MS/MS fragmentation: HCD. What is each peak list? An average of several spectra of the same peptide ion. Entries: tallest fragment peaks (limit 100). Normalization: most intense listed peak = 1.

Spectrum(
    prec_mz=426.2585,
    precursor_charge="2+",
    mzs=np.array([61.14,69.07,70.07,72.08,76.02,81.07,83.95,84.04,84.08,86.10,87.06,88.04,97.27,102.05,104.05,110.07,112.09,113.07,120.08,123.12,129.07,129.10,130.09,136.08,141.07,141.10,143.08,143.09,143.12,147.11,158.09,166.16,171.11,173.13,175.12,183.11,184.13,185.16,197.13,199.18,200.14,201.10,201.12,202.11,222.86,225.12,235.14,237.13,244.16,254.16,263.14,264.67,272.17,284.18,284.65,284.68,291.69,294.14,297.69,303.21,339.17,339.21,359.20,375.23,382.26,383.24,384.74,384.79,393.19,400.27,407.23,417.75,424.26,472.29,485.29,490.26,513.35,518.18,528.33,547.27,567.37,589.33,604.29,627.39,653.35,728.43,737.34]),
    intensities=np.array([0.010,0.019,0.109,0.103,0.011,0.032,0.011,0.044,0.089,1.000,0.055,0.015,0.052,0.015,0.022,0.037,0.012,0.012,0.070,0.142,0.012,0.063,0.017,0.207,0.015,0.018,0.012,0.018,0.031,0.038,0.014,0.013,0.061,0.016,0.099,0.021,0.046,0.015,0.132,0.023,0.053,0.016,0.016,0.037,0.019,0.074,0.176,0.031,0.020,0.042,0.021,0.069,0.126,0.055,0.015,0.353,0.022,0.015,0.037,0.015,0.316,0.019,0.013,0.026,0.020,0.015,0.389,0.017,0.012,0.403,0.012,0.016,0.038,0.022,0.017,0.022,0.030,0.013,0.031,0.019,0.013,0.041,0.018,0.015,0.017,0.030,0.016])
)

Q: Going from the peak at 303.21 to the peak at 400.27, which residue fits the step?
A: The gap comes to 97.06. The residue that fits is proline (P), residue mass 97.05.

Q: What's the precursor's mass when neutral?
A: That works out to 850.502 Da: (m/z − 1.00728) × 2.

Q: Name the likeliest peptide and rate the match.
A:
1. Q(-17.03)LNIPRK: firm, 99%

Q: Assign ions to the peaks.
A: 86.10 = L/I immonium, 400.27 = y(3), 339.17 = b(3), 197.13 = a(2), 70.07 = P immonium, 84.08 = K-17 immonium, 225.12 = b(2), 129.10 = y(1)-18, 87.06 = N immonium, 84.04 = a(1), 254.16 = int(PR), 147.11 = y(1), 513.35 = y(4), 382.26 = y(3)-18, 130.09 = y(1)-17, 417.75 = precursor-17(2+), 383.24 = y(3)-17, 303.21 = y(2), 627.39 = y(5), 112.09 = R-17 immonium

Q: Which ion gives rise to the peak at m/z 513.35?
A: Ion: y(4). m/z: 513.35. Corresponds to the last 4 residues (IPRK), charge 1+.

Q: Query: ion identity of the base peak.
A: The ion L/I immonium gives the peak at m/z 86.10; it corresponds to the immonium ion of leucine or isoleucine.

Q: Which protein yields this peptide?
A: DNA polymerase I (polA, P00582), residues 776 to 782.

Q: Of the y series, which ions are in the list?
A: y1, y2, y3, y4 and y5.